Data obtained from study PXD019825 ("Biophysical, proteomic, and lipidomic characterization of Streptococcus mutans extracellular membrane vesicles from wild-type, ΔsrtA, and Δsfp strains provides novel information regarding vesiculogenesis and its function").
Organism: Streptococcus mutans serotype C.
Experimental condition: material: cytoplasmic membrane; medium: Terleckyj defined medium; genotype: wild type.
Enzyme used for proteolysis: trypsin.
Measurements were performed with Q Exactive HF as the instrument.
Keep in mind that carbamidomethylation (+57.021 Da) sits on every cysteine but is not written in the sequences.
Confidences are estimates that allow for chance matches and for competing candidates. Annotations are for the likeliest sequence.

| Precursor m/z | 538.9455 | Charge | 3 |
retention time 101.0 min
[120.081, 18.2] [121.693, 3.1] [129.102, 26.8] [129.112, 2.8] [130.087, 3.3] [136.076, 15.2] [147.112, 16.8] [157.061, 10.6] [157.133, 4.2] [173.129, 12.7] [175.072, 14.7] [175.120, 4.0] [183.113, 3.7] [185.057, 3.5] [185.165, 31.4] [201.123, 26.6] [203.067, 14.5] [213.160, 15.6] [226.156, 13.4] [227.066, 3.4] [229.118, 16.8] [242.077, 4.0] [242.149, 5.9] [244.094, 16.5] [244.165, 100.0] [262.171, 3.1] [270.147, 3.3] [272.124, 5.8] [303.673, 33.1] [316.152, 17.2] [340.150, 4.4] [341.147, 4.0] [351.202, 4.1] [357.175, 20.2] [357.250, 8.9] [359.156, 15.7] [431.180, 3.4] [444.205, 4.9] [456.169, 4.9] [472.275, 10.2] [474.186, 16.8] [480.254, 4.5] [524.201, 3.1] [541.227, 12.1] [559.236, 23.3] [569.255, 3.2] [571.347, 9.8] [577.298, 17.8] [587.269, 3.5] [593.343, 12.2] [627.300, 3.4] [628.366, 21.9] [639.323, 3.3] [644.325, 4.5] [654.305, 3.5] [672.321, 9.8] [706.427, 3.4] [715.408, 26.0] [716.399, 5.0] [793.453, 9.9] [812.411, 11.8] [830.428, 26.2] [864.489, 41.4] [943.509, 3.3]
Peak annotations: 129.102 [y1-H2O] | 130.087 [y1-NH3] | 147.112 [y1] | 175.072 [a2] | 185.057 [b2-H2O] | 201.123 [int DI-CO] | 203.067 [b2] | 226.156 [y2-H2O] | 229.118 [int DI] | 242.149 [int IQ] | 244.094 [int QD] | 244.165 [y2] | 272.124 [int GVD] | 316.152 [b3] | 357.175 [int DIQ] | 357.250 [y3] | 359.156 [int DSGV] | 444.205 [b4] | 472.275 [y4] | 541.227 [b5-H2O] | 559.236 [b5] | 571.347 [y5] | 628.366 [y6] | 644.325 [a6] | 654.305 [b6-H2O] | 672.321 [b6] | 715.408 [y7] | 812.411 [y8-H2O] | 830.428 [y8] | 943.509 [y9]
Interpretation: SDIQDLLDSGVDIPK
ID confidence: 99%
Chemical formula: C69H115N17O27 | Monoisotopic mass: 1613.8148 Da | Intensity explained: 61% | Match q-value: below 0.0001 | Observed mass: 1613.815 Da